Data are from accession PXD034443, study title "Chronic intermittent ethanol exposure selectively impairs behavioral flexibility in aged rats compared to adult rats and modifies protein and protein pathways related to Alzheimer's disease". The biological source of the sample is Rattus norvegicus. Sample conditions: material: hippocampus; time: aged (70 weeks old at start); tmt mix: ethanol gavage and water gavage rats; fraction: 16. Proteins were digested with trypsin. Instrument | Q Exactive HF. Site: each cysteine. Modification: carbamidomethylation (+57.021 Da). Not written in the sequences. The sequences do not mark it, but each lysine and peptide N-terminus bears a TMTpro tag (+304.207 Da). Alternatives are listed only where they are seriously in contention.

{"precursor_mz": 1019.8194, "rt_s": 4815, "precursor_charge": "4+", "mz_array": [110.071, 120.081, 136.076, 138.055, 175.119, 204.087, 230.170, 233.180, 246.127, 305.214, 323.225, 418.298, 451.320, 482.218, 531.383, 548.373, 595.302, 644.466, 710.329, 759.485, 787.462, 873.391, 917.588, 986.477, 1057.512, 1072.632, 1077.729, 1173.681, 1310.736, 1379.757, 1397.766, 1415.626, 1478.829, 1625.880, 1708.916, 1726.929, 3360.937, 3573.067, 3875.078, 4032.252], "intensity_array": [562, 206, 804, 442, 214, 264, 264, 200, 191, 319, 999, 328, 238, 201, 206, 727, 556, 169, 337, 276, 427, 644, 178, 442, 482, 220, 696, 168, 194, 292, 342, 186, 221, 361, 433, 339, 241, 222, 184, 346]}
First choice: ILLDQGQTHSVETPYGSVTFTVYGTPKPK 90%
Mods: only the fixed ones
Precursor error: +0.8 ppm
Intensity explained: 48%
Bond coverage: 12 of 28
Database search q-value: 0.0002
Neutral mass: 4075.248 Da
Residues whose order the peaks leave open: D4-Q7, V11-E12, P14-T25, P26-K27
Fragment ions: y1+ (451.320); y2+ (548.373); y4+ (1077.729); b1+ (418.298); b2+ (531.383); b3+ (644.466); b7+ (1072.632); b8+ (1173.681); b9+ (1310.736); b10+ (1397.766); b12+ (1625.880); b13+ (1726.929); b10-H2O+ (1379.757); b11-H2O+ (1478.829); b13-H2O+ (1708.916); immonium H (110.071); immonium F (120.081); immonium Y (136.076); cleaved tag (305.214)